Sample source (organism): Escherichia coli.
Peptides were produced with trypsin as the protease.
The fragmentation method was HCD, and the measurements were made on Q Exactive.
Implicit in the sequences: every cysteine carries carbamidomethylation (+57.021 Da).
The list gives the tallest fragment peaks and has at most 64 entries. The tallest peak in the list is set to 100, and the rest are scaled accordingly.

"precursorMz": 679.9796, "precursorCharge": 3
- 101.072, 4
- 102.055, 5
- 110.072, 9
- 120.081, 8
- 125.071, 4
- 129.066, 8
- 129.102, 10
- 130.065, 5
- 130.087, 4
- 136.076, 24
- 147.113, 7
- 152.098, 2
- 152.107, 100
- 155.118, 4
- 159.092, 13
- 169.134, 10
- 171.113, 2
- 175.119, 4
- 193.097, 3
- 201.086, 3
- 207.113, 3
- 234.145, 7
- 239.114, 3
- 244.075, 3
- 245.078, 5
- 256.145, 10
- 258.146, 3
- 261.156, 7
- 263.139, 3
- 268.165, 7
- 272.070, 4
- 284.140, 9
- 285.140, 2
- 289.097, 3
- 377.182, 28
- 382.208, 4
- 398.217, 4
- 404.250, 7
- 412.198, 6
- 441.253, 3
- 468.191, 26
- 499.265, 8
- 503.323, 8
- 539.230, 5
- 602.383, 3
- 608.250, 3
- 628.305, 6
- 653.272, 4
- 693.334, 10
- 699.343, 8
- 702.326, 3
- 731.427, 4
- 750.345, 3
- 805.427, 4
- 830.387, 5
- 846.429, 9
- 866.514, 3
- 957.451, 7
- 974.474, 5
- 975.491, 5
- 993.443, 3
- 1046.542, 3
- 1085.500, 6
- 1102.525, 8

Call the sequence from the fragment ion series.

The 3+ precursor at m/z 679.9796 corresponds to a neutral mass of 2036.917 Da.

y series, C-terminal end first, starting from the mass of water plus a proton (19.018):
y1 147.113: +128.095 = K
y2 261.156: +114.043 = N
y3 398.217: +137.061 = H
y4 499.265: +101.048 = T
y5 628.305: +129.040 = E
y6 699.343: +71.038 = A
y8 974.474: +275.131 = perhaps F + Q, or K + M(+15.99) (order unknown)
y9 1102.525: +128.051 = Q
Gap between the last y ion and the whole peptide (MH+): 935.40 = a stretch that the mass alone does not identify

From the N-terminus, the b series, with one proton (1.007) as its origin:
b(n) 272.070: +271.063 = a stretch that the mass alone does not identify
b(n) 468.191: +196.121 = perhaps P + V (order unknown)
b(n) 539.230: +71.039 = A
b(n) 653.272: +114.042 = N

Across the two ladders, b 653.272 to the complement of y 1102.525: 283.13 = perhaps P + W (order unknown)

Putting the steps together: (271.063 Da)(196.121 Da)AN(283.13 Da)Q(275.131 Da)AETHNK. This is not a full sequence.

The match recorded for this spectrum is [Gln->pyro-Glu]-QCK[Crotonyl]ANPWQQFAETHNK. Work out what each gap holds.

[Gln->pyro-Glu]-QC[Carbamidomethyl] weighs 271.063, for the gap of 271.063.
K[Crotonyl] weighs 196.121, for the gap of 196.121.
PW weighs 283.132, for the gap of 283.13.
QF weighs 275.127, for the gap of 275.131.
Whole peptide: calculated 2036.916 Da, measured 2036.917.

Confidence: 99%
Matched peaks:
101.072  immonium Q
102.055  immonium E
110.072  immonium H
120.081  immonium F
129.102  y1-H2O
130.087  y1-NH3
147.113  y1
159.092  immonium W
244.075  a2
261.156  y2
272.070  b2
382.208  internal K[Crotonyl]AN
398.217  y3
412.198  internal PWQ
468.191  b3
499.265  y4
539.230  b4
628.305  y5
653.272  b5
693.334  y11^2
699.343  y6
957.451  y8-NH3
974.474  y8
1085.500  y9-NH3
1102.525  y9